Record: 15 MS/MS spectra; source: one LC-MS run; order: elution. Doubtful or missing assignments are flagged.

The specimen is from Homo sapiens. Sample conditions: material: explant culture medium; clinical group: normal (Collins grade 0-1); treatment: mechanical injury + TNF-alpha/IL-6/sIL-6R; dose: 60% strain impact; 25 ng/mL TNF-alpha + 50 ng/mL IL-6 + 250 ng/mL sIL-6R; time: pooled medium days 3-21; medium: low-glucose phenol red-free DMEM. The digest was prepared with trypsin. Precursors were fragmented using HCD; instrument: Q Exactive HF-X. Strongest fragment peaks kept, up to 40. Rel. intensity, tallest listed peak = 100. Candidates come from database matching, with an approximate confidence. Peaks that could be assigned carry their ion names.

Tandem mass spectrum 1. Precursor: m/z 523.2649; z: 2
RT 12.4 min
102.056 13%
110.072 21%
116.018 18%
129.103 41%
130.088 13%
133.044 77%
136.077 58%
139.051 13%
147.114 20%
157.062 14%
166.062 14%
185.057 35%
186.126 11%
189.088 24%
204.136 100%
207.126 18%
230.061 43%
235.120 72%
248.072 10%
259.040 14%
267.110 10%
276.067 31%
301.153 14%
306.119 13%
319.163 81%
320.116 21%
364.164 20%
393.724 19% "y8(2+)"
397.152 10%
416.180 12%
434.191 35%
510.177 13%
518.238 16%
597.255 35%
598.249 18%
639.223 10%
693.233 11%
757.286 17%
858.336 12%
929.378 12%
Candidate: GDSPASSKPIS
Probability correct: 0.60
Close rivals: nothing close

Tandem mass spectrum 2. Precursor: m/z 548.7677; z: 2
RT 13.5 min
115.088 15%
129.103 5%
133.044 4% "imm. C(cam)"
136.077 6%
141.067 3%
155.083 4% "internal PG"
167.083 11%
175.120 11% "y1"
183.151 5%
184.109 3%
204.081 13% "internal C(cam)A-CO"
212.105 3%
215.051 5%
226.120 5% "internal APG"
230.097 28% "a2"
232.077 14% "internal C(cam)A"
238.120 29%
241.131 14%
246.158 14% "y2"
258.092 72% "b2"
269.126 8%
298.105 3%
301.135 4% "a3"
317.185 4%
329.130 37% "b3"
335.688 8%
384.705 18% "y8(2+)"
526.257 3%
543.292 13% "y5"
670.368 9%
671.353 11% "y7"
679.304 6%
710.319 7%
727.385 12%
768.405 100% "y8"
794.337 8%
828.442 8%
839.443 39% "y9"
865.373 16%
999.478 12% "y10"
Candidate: PC(cam)APGAPAEAR
Probability correct: 0.99
Close rivals: nothing close
PTMs: carbamidomethylation on C2
Monoisotopic mass: 1095.5131 Da
Intensity explained: 68%
Bonds covered: 7 of 10
Protein's organism: Homo sapiens

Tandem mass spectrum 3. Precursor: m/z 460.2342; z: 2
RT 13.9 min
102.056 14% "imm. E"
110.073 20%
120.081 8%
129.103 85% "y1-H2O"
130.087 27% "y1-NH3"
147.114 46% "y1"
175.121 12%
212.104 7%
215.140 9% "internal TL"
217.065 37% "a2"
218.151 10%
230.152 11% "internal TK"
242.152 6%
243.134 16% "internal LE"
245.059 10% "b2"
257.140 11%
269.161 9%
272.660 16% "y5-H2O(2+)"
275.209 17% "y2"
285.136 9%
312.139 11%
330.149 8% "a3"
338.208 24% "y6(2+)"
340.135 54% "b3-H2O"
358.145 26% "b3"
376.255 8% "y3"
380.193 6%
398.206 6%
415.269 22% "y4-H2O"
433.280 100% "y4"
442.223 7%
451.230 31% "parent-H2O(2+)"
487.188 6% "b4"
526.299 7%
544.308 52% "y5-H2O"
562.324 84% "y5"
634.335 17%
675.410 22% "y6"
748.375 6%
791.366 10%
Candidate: C(pyrocam)TLEGTKK
Probability correct: 0.75
Close rivals: nothing close

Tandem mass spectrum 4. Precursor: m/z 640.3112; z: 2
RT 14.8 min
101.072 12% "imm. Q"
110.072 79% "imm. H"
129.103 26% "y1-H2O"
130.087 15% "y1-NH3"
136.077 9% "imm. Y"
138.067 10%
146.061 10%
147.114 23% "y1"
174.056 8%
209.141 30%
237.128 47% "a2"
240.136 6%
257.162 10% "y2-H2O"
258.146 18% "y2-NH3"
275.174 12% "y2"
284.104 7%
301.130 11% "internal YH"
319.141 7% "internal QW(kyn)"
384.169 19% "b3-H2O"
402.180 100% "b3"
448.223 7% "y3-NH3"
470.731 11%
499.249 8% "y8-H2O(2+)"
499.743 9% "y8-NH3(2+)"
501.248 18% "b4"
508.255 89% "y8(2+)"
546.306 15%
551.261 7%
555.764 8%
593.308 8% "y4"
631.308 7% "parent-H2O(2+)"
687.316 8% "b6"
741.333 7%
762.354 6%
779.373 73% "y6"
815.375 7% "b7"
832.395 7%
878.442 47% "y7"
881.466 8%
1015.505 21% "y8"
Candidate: TYHVGEQW(kyn)QK
Probability correct: 0.90
Close rivals: nothing close
PTMs: oxidation to kynurenine on W8
Monoisotopic mass: 1278.5993 Da
Intensity explained: 83%
Bonds covered: 7 of 9
Protein's organism: Homo sapiens

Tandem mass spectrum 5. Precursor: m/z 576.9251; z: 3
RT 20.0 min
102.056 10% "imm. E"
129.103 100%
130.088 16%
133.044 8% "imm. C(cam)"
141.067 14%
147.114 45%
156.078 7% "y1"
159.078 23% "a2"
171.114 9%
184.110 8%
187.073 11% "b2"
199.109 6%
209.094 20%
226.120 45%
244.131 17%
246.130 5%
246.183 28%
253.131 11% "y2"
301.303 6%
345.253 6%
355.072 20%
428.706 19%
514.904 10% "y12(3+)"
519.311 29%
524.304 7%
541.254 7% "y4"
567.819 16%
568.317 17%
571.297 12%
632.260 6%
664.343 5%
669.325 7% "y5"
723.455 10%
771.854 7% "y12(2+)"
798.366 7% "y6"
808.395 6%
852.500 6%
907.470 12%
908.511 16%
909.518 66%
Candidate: GEPTC(cam)LC(cam)IEQC(cam)KPH
Probability correct: 0.85
Close rivals: nothing close
PTMs: carbamidomethylation on C5, carbamidomethylation on C7 and carbamidomethylation on C11
Monoisotopic mass: 1727.7429 Da
Intensity explained: 16%
Bonds covered: 6 of 13
Protein's organism: Homo sapiens

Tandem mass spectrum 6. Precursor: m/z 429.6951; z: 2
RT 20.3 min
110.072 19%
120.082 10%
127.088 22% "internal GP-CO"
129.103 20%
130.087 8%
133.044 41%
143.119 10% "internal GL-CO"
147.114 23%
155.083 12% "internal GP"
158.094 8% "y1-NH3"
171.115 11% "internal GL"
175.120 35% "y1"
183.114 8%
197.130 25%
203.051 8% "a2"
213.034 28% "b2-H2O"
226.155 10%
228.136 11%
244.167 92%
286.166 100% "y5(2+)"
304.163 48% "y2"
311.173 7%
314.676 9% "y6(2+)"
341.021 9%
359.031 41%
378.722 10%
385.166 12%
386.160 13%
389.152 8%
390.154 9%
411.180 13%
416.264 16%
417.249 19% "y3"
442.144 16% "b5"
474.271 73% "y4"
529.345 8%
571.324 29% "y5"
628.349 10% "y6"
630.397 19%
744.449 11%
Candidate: C(pyrocam)SGPGLER
Probability correct: 0.75
Close rivals: nothing close

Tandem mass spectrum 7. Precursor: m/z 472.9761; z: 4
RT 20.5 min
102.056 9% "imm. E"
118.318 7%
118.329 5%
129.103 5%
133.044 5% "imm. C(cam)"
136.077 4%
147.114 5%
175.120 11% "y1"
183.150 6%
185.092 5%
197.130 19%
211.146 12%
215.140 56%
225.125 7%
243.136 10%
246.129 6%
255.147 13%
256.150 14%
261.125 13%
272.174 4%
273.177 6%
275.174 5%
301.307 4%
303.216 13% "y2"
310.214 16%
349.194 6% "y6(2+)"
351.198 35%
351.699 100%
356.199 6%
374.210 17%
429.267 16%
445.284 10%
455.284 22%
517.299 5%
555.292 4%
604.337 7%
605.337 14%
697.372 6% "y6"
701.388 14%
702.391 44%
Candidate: N(deam)SLC(cam)IENSC(cam)IAAHDKR
Probability correct: 0.20
Close rivals: NSLC(cam)IEN(deam)SC(cam)IAAHDKR (0.15)
The site of the modification is ambiguous.

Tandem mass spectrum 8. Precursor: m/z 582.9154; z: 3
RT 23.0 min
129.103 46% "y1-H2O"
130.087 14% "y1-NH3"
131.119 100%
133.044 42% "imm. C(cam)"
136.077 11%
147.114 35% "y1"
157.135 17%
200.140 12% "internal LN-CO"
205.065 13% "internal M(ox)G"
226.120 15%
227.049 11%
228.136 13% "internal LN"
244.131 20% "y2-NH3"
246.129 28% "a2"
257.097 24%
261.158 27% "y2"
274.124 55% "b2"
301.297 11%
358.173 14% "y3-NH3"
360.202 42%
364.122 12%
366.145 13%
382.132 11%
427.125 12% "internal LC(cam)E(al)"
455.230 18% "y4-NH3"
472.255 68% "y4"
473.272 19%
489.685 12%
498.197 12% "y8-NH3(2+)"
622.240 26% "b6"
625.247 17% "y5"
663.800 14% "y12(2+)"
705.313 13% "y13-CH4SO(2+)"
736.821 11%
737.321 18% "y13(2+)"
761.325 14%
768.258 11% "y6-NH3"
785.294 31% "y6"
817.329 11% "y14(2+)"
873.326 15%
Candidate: LC(cam)M(ox)GSGLNLC(cam)EPNNK + an aluminium ion in place of three protons (+23.958 Da) (site open)
Probability correct: 0.90
Close rivals: nothing close
Protein's organism: Homo sapiens

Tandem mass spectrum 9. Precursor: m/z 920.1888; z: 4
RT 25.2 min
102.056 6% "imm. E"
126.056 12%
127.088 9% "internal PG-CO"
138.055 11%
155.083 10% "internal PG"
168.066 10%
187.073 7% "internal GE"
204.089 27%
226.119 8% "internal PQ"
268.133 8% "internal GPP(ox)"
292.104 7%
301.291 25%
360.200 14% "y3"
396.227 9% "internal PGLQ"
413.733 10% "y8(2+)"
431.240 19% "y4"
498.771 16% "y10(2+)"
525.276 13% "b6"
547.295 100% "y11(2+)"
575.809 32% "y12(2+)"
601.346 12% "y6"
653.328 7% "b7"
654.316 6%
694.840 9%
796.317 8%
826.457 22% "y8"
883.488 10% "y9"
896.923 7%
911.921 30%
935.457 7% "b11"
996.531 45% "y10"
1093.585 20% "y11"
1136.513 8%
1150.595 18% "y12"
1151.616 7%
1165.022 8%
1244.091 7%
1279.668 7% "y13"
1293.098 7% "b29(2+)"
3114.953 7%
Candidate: AGEPGLQGPAGPP(ox)GEKGEPGDDGPSGAEGPP(ox)GPQGLAGQR
Probability correct: 0.20
Close rivals: AGEPGLQGPAGPPGEKGEP(ox)GDDGPSGAEGPP(ox)GPQGLAGQR (0.20)
The site of the modification is ambiguous.

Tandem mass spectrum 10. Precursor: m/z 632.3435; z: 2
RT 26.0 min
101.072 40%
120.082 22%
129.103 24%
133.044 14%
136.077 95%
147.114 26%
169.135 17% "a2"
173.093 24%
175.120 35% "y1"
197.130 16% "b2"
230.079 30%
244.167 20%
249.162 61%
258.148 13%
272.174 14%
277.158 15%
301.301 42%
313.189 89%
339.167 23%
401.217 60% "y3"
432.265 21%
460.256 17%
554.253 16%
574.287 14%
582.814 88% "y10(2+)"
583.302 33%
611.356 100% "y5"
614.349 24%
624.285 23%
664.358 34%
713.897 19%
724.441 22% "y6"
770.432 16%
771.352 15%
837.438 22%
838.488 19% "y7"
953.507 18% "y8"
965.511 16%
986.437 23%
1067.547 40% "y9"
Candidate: VPNN(deam)NLPIPER
Probability correct: 0.95
Close rivals: nothing close
PTMs: deamidation on N4
Monoisotopic mass: 1262.6619 Da
Intensity explained: 33%
Bonds covered: 8 of 10
Protein's organism: Homo sapiens

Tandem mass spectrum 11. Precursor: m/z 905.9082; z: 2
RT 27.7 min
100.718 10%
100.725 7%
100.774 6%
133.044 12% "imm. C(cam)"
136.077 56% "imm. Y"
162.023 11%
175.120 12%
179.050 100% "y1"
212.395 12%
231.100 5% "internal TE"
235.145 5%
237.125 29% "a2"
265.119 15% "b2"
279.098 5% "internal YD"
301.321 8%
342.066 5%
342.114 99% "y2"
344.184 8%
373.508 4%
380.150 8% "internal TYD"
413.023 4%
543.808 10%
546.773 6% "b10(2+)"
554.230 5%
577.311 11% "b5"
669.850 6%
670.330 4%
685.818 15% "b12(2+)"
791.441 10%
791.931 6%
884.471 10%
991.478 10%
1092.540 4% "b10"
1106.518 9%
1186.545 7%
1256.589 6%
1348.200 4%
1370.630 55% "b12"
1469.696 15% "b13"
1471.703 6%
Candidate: TYGVRPSTETYDVYC(cam)
Probability correct: 0.99
Close rivals: nothing close
PTMs: carbamidomethylation on C15
Monoisotopic mass: 1809.7880 Da
Intensity explained: 70%
Bonds covered: 6 of 14
Protein's organism: Homo sapiens

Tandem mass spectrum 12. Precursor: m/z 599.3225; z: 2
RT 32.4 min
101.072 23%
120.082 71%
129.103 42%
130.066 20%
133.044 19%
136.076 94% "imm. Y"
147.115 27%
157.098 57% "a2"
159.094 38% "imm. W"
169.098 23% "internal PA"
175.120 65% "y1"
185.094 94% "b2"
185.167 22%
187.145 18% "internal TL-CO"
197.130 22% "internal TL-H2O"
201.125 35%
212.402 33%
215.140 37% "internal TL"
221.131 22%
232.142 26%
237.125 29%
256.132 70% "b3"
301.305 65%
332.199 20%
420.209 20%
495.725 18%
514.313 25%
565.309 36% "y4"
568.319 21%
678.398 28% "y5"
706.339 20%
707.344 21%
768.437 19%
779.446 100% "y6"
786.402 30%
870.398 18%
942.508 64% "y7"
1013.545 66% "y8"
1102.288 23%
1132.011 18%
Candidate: SPAYTLVW(kyn)TR
Probability correct: 0.85
Close rivals: nothing close
PTMs: oxidation to kynurenine on W8
Monoisotopic mass: 1196.6190 Da
Intensity explained: 54%
Bonds covered: 6 of 9
Protein's organism: Homo sapiens

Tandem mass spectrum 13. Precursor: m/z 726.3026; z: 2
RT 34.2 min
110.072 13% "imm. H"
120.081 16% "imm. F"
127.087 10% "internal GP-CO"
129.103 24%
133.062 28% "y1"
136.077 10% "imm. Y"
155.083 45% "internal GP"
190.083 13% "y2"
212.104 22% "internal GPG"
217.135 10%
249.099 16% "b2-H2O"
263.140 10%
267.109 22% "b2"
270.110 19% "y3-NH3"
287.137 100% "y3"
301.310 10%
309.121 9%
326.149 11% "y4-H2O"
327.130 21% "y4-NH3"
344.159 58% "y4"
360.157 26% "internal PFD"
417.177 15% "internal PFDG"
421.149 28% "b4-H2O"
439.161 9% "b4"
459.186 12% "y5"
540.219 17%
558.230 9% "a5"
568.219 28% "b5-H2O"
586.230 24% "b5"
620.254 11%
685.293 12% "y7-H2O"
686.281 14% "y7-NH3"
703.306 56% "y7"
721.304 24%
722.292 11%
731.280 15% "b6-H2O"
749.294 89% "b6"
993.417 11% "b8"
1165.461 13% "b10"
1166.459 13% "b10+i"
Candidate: EHGDFYPFDGPGN
Probability correct: 0.99
Close rivals: nothing close
PTMs: none
Monoisotopic mass: 1450.5790 Da
Intensity explained: 86%
Bonds covered: 9 of 12
Protein's organism: Homo sapiens

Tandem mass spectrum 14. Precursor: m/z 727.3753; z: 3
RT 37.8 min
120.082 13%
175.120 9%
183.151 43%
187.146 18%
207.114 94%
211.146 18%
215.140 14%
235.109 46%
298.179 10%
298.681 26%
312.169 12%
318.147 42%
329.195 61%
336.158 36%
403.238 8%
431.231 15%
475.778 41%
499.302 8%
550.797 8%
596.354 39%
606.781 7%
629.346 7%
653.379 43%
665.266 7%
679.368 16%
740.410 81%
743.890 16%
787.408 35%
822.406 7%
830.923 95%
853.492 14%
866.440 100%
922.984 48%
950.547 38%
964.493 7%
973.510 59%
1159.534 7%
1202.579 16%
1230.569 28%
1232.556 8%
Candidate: no confident match

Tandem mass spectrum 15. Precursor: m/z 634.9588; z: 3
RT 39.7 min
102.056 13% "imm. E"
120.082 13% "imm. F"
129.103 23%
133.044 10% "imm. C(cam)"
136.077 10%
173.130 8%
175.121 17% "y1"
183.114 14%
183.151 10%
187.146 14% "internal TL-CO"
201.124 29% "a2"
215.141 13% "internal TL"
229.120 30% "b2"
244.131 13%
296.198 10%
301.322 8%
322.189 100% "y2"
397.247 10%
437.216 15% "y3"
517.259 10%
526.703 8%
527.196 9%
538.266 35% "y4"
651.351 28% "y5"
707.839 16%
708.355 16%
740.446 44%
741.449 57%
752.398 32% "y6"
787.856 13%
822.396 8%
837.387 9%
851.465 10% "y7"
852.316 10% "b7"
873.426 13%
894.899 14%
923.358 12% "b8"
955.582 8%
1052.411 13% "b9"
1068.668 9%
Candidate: IDVC(cam)PENAEVTLTDFR with an aluminium ion in place of three protons (+23.958 Da) (unlocalised)
Probability correct: 0.90
Close rivals: nothing close